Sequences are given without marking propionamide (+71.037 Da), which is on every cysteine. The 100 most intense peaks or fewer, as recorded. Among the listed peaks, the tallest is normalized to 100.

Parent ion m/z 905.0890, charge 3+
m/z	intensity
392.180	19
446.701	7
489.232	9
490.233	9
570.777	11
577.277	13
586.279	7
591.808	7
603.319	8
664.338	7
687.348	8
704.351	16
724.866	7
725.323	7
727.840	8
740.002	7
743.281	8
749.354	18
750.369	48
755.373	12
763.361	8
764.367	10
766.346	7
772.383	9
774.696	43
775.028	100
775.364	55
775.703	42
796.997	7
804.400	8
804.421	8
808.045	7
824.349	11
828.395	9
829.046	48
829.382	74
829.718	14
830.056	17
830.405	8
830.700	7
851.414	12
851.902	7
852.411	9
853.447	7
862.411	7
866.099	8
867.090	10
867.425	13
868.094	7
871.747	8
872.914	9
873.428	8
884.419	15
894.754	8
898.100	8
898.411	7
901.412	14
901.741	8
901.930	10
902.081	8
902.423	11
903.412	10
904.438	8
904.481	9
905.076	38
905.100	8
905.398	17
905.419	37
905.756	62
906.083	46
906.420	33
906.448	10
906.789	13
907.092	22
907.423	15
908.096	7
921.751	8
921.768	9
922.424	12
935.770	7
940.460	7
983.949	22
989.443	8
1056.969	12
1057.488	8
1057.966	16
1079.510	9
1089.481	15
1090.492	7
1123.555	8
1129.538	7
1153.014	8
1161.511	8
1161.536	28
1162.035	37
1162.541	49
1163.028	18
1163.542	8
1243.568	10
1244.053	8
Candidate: VEYPIM[Oxidation]YSTDPENGHIFNCIQR
Estimated probability: 90%
Also possible: -
Mods: oxidation on M6
Explained intensity: 36%
Cleavages seen: 7 of 21
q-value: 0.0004
Observed mass: 2712.245 Da
What each peak is:
y5	704.35
y6	851.41
y15^2	901.41
y19^2	1161.54
y20^3	829.05
b3	392.18
b4	489.23
b6	749.35
y19-CH4SO^2	1129.54
y19-NH3^2	1153.01
precursor^3	905.08
y20^3 isotope	829.38
y20^3 2nd isotope	829.72
y20^3 3rd isotope	830.06
y6 isotope	852.41
precursor^3 isotope	905.42
precursor^3 2nd isotope	905.76
precursor^3 3rd isotope	906.08
y19^2 isotope	1162.04
y19^2 2nd isotope	1162.54

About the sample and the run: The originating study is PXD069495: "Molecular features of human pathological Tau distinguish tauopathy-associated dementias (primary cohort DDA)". The sample originates from Homo sapiens. Pathological Tau was isolated from post-mortem brains of people with different tauopathies (Alzheimer disease, familial AD, chronic traumatic encephalopathy, corticobasal degeneration, Pick's disease, progressive supranuclear palsy, dementia with Lewy bodies) and healthy controls to map disease-specific post-translational modifications. This subset holds data-dependent acquisition runs of sarkosyl-insoluble Tau fractions from Alzheimer disease and chronic traumatic encephalopathy cases. Recorded for this sample: material: cerebral cortex; clinical group: chronic traumatic encephalopathy; extract: sarkosyl-insoluble fraction. Proteolysis: trypsin. Acquisition was done on timsTOF Pro.